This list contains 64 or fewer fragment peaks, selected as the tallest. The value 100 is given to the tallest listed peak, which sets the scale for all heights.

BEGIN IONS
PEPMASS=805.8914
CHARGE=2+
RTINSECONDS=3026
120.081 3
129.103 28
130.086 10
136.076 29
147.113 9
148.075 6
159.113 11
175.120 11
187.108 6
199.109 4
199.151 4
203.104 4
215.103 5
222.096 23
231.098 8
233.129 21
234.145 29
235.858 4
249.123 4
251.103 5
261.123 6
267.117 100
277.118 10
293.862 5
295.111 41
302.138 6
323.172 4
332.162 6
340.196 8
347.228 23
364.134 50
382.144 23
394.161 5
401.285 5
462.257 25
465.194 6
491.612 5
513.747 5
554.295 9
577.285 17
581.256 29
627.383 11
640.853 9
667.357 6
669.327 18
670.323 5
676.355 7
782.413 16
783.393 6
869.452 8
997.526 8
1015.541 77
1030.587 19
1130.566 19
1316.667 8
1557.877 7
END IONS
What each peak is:
267.117 → a(2)
1015.541 → y(9)
364.134 → b(3)-H2O
295.111 → b(2)
136.076 → immonium Y
234.145 → y(2)
129.103 → y(1)-H2O
462.257 → y(4)
382.144 → b(3)
347.228 → y(3)
1130.566 → y(10)
577.285 → y(5)
159.113 → int SV-CO
130.086 → y(1)-NH3
554.295 → int PNKVD
147.113 → y(1)
997.526 → y(9)-H2O
1316.667 → y(12)
340.196 → int PNK
676.355 → y(6)
302.138 → int SVN[Deamidated]
187.108 → int SV
251.103 → int YS
215.103 → int VN[Deamidated]
Leading candidate: MYSVN[Deamidated]PNKVDDLSK 99%
Modified residues: deamidation on N5
Error: +1.5 ppm
Matched intensity: 66%
Bonds covered: 10 of 13
Taxon: Homo sapiens
Measured neutral mass: 1609.768 Da
Residues whose order the peaks leave open: M1-Y2, P6-K8

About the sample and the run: Organism of origin: Homo sapiens. Fragmentation | HCD.